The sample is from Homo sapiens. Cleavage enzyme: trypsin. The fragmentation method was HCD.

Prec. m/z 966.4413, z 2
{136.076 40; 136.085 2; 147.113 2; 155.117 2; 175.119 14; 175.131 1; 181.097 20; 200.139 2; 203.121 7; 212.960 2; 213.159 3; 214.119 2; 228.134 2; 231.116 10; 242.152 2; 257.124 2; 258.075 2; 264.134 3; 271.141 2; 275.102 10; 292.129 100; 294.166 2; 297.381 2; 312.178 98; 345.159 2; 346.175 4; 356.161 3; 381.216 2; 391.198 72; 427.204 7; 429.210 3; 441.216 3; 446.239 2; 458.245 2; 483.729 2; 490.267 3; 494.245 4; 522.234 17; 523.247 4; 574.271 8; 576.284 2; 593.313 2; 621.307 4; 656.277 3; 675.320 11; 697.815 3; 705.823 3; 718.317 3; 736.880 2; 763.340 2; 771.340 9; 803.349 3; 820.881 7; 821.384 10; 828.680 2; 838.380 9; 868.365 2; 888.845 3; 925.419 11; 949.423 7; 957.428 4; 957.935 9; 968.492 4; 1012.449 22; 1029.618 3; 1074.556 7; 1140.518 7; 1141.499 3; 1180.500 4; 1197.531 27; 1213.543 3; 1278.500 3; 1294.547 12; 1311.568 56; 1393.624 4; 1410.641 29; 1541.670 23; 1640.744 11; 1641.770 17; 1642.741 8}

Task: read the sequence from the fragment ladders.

Taking the precursor at m/z 966.4413 with its charge of 2+, we get a neutral mass of 1930.868 Da.

With water plus a proton (19.018) as the starting point, the y ladder from the C-terminus reads:
y1 175.119: +156.101 = R
y2 312.178: +137.059 = H
y3 427.204: +115.026 = D
y4 574.271: +147.067 = F
y5 675.320: +101.049 = T
y6 838.380: +163.060 = Y
y7 925.419: +87.039 = S
y8 1012.449: +87.030 = S
y9 1140.518: +128.069 = Q
y10 1197.531: +57.013 = G
y11 1311.568: +114.037 = N
y12 1410.641: +99.073 = V
y13 1541.670: +131.029 = M
y14 1640.744: +99.074 = V
Final y -> MH+: 291.13 = maybe Q + Y; order not shown

b series | from N-terminus | start H+ (1.007):
b2 292.129: +291.122 = maybe Q + Y; order not shown
b3 391.198: +99.069 = V
b4 522.234: +131.036 = M
b5 621.307: +99.073 = V

Partial sequence: (291.122 Da)VMVNGQSSYTFDHR.

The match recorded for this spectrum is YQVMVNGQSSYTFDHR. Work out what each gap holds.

YQ weighs 291.122, for the gap of 291.122.
Total: 1930.863 Da calculated, 1930.868 Da from the precursor.

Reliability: 99%
What each peak is: 292.129 b2 | 312.178 y2 | 391.198 b3 | 1311.568 y11 | 136.076 immonium Y | 1410.641 y12 | 1197.531 y10 | 1541.670 y13 | 1012.449 y8 | 522.234 b4 | 175.119 y1 | 1294.547 y11-NH3 | 675.320 y5 | 925.419 y7 | 1640.744 y14 | 821.384 y14(2+) 13C | 275.102 b2-NH3 | 231.116 int(VM) | 771.340 y13(2+) | 957.935 precursor-NH3(2+) | 838.380 y6 | 574.271 y4 | 820.881 y14(2+) | 427.204 y3 | 203.121 int(VM-CO) | 1140.518 y9 | 957.428 precursor-H2O(2+) | 494.245 a4 | 1180.500 y10-NH3 | 621.307 b5 | 1393.624 y12-NH3 | 705.823 y12(2+) | 264.134 a2 | 718.317 b6-NH3 | 593.313 a5 | 271.141 int(VNG) | 200.139 int(QV-CO) | 294.166 y2-H2O | 214.119 int(VN) | 228.134 int(QV) | 345.159 int(MVN) | 458.245 int(QVMV)